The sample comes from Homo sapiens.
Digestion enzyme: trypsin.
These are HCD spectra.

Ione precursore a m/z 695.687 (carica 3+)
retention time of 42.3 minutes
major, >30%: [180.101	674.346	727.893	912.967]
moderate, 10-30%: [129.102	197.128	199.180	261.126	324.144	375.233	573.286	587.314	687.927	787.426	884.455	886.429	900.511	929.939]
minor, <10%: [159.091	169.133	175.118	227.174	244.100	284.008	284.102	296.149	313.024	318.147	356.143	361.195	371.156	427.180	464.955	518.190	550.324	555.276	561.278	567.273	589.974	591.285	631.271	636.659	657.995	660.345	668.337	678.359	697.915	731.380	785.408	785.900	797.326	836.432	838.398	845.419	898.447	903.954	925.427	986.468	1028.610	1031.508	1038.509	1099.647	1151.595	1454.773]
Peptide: LM[+15.9949]GPTDPEEAKLLSPDSIR
Posterior probability: 0.99
Modified residues: oxidation on M2
Monoisotopic mass: 2084.0460 Da
Bond coverage: 13 of 18
Protein: Thioredoxin domain-containing protein 3 (NME8, Q8N427)
Protein positions: 535-553
Taxon: Homo sapiens
Observed mass: 2084.039 Da
Order not shown by the fragments: P4-T5, P7-E9, P15-D16, S17-I18
Peaks accounted for: y1 175.118, b2-CH4SO 197.128, int. LL-CO 199.180, int. LL 227.174, b2 261.126, b3 318.147, int. PEE 356.143, int. GPTD 371.156, y3 375.233, int. PEEA 427.180, y10 2+ 550.324, int. PEEAK 555.276, b6-CH4SO 567.273, y5 587.314, y16 3+ 589.974, b6 631.271, y18 3+ 657.995, y6 674.346, y13 2+ 727.893, y14 2+ 785.408, y7 787.426, y16 2+ 884.455, y8 900.511, y17-H2O 2+ 903.954, y17 2+ 912.967, y9 1028.610, y10 1099.647, y13 1454.773